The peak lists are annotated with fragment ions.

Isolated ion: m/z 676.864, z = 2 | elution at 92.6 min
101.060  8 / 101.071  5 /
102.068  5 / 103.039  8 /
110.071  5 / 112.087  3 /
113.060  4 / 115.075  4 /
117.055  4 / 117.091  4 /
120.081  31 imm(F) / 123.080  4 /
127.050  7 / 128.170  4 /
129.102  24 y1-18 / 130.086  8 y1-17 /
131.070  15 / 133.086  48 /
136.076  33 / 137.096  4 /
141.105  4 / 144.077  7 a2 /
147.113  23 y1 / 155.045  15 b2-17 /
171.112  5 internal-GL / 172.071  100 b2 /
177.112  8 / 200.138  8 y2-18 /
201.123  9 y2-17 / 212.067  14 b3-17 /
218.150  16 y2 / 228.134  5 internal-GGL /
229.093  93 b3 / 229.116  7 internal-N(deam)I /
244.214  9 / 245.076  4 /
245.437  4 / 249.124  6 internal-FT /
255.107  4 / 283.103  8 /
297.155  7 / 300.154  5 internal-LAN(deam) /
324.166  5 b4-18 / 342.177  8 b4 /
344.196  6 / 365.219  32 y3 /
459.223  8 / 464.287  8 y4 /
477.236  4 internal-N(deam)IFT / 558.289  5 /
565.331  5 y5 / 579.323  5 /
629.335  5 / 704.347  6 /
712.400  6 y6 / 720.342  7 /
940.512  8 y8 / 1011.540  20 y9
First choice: NGGLAN(deam)IFTVFAK - confident, 99%
Modifications: deamidation on N6
Molecular formula: C63H97N15O18
Theoretical neutral mass: 1351.7136 Da
Bonds covered: 10 of 12
Taxon: Homo sapiens
Observed mass: 1351.713 Da
Order not fixed by the main ion series: N1-G2, N6-I7

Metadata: The sample comes from Homo sapiens. Conditions of this sample: material: primary macrophages; treatment: influenza A virus infection (H3N2 Udorn); time: 6 h; extract: phosphopeptide enrichment (iron affinity); method: Q Exactive positive DDA top10 HCD, 110 min gradient. Spectra were acquired by HCD fragmentation.